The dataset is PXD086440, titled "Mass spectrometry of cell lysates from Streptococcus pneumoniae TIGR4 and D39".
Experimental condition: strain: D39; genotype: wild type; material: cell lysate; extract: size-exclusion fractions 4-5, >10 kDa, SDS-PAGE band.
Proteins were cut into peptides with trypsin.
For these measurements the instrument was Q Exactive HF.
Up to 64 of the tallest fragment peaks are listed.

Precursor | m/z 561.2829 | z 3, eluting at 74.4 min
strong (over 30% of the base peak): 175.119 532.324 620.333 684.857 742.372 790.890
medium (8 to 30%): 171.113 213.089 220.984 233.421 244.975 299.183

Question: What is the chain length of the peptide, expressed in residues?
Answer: Length: 13 residues.

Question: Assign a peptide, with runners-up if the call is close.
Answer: TPDEFREQFPFIR - high, 99%

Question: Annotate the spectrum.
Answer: {"a2": 171.113, "y1": 175.119, "internal PD": 213.089, "y4": 532.324, "y9(2+)": 620.333, "y10(2+)": 684.857, "y11(2+)": 742.372, "y12(2+)": 790.890}

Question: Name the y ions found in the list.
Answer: y1, y4, y9, y10, y11 and y12.